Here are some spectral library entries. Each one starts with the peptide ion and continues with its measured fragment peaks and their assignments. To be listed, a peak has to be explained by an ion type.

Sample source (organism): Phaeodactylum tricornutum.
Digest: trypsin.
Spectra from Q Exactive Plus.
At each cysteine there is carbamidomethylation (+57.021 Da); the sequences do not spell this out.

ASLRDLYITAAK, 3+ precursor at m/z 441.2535
(129.102 | 548) [y1-H2O+],
(130.086 | 213) [y1-NH3+],
(136.075 | 999) [immonium Y],
(147.112 | 391) [y1+],
(200.139 | 120) [y2-H2O+],
(201.123 | 102) [y2-NH3+],
(218.149 | 320) [y2+],
(289.186 | 209) [y3+],
(390.233 | 390) [y4+],
(503.318 | 172) [y5+],
(543.287 | 259) [b5+],
(628.376 | 123) [a6+],
(656.370 | 230) [b6+],
(791.436 | 150) [a7+],
(819.433 | 239) [b7+]
Probability: 0.99